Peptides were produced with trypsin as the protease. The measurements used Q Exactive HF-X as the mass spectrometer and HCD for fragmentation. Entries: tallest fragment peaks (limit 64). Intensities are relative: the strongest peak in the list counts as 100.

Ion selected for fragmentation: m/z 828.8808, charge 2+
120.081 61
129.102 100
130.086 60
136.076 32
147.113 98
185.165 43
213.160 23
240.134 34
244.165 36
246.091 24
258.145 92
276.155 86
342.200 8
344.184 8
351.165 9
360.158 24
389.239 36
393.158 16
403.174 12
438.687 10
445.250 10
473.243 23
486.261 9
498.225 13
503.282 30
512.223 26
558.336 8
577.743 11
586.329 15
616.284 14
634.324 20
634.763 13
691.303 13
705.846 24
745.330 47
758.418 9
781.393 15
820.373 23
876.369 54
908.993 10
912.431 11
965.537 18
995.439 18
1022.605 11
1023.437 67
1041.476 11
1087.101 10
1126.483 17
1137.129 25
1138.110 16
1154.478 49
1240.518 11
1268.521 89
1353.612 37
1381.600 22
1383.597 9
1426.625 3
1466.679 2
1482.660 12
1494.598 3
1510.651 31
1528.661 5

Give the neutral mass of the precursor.
Subtract 1.00728 from the m/z and multiply the result by 2: 1655.747 Da.

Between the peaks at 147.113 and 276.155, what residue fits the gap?
They sit 129.042 apart, and that matches glutamate (E) (residue mass 129.043).

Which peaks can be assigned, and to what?
mz,ion
120.08,imm F
129.10,y1-H2O
130.09,y1-NH3
147.11,y1
246.09,internal MN
258.15,y2-H2O
276.16,y2
360.16,internal VEM
389.24,y3
393.16,internal FMN
403.17,b3
438.69,b7^2+
503.28,y4
512.22,b8^2+
577.74,b9^2+
616.28,b5
634.32,y5
634.76,b10^2+
691.30,b11^2+
705.85,y11^2+
745.33,b6
781.39,y6
820.37,precursor-NH3^2+
876.37,b7
912.43,y7
995.44,a8
1023.44,b8
1041.48,y8
1126.48,a9
1154.48,b9
1240.52,a10
1268.52,b10
1353.61,a11
1381.60,b11
1482.66,a12
1510.65,b12

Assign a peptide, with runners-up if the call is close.
  MDRNVEMFMNIEK	0.99

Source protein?
SWI/SNF complex subunit SMARCC1 (Smarcc1, P97496), residues 144 to 156.

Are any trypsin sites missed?
Yes; the enzyme missed 1, after R3.

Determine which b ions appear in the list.
b3, b5, b6, b7, b8, b9, b10, b11 and b12.

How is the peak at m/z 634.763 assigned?
m/z 634.763 = b10^2+; the first 10 residues (MDRNVEMFMN), charge 2+.